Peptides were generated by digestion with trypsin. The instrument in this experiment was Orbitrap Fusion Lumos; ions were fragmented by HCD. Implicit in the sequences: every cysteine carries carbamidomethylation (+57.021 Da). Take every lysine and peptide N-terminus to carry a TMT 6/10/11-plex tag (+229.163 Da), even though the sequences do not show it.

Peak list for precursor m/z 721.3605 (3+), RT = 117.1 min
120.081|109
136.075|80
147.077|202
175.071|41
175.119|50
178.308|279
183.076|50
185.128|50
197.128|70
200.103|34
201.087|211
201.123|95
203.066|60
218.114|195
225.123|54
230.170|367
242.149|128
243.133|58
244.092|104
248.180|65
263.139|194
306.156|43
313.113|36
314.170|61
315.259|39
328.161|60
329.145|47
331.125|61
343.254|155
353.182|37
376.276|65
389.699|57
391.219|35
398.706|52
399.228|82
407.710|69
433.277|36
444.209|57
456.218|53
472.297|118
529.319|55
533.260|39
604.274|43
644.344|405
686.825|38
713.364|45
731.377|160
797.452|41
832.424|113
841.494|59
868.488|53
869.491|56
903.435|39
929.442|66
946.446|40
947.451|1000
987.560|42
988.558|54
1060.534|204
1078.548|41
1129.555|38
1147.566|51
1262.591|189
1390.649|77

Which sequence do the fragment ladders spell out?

From precursor m/z 721.3605 and charge 3+, the neutral mass comes to 2161.060 Da.

Start at 1.007 (a proton) and follow the b series from the N-terminus:
b1 343.254: +342.247 = L/I with the terminal +229.16
b2 472.297: +129.043 = E
b3 529.319: +57.022 = G
b4 644.344: +115.025 = D
b5 731.377: +87.033 = S
b6 832.424: +101.047 = T
b7 947.451: +115.027 = D
b8 1060.534: +113.083 = L/I
b9 1147.566: +87.032 = S
b10 1262.591: +115.025 = D
b11 1390.649: +128.058 = Q
Delta mass, final b ion to full peptide (MH+ minus water): 753.41 = residues left unassigned

Reading, N- to C-terminus: LEGDSTDLSDQ(753.41 Da) (unresolved stretches are given as masses). Each L may be isoleucine.

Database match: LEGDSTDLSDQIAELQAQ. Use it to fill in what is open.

753.41: IAELQAQ, 753.402 by calculation
The whole peptide comes to 2161.059 Da, against 2161.060 measured.

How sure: 99%
Fragment ions: y1+ 147.077; int(DS-CO) 175.071; int(IA) 185.128; y2-H2O+ 200.103; y2-NH3+ 201.087; int(LS) 201.123; int(DS) 203.066; y2+ 218.114; int(EL-H2O) 225.123; cleaved tag 230.170; int(QI) 242.149; int(EL) 243.133; int(DQ) 244.092; int(SDQ-H2O) 313.113; int(IAE) 314.170; a1+ 315.259; y3-H2O+ 328.161; y3-NH3+ 329.145; int(SDQ) 331.125; b1+ 343.254; int(LSDQ) 444.209; b2+ 472.297; b3+ 529.319; b4+ 644.344; b5-H2O+ 713.364; b5+ 731.377; b6+ 832.424; b7-H2O+ 929.442; b7+ 947.451; b8+ 1060.534; b9-H2O+ 1129.555; b9+ 1147.566; b10+ 1262.591; b11+ 1390.649